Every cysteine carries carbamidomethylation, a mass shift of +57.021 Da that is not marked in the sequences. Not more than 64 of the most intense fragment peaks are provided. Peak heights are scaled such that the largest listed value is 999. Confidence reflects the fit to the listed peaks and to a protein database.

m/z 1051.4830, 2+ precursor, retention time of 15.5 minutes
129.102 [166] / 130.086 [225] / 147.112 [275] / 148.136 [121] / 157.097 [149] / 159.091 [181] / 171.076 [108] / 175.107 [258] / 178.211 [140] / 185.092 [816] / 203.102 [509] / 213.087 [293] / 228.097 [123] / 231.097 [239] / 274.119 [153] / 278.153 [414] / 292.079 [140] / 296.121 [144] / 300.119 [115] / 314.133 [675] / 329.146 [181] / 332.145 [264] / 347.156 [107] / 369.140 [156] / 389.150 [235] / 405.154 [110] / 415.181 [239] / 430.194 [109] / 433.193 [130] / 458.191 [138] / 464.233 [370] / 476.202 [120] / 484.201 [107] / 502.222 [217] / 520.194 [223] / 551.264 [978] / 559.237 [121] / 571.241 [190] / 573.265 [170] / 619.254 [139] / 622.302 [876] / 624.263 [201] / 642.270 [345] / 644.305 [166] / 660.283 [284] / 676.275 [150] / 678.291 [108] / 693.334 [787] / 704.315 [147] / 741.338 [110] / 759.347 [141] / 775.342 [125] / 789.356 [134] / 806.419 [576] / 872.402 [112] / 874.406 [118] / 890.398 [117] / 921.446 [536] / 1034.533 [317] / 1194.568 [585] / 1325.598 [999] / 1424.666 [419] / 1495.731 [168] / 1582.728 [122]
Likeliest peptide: TTETSSAVMCLDLAASWMK
Match probability: 0.99
Precursor mass error: -0.7 ppm; Intensity explained: 76%; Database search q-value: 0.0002; Stretches of unproven order: none
What each peak is:
- y1-H2O, 129.102
- y1-NH3, 130.086
- y1, 147.112
- immonium W, 159.091
- a2, 175.107
- b2-H2O, 185.092
- b2, 203.102
- internal-TE-H2O, 213.087
- internal-TE, 231.097
- internal-CL, 274.119
- y2, 278.153
- internal-MC, 292.079
- b3-H2O, 314.133
- b3, 332.145
- internal-TSSA, 347.156
- internal-CLD, 389.150
- b4-H2O, 415.181
- b4, 433.193
- y3, 464.233
- b5-H2O, 502.222
- y4, 551.264
- y5, 622.302
- b7-H2O, 660.283
- b7, 678.291
- y6, 693.334
- y12-NH3++, 704.315
- b8-H2O, 759.347
- y7, 806.419
- b9-H2O, 890.398
- y8, 921.446
- y9, 1034.533
- y10, 1194.568
- y11, 1325.598
- y12, 1424.666
- y13, 1495.731
- y14, 1582.728

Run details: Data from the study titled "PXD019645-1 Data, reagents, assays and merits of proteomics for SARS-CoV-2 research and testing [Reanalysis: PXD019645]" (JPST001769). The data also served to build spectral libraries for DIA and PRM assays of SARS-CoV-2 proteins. For digestion, trypsin was used. Which instrument? Orbitrap Fusion Lumos.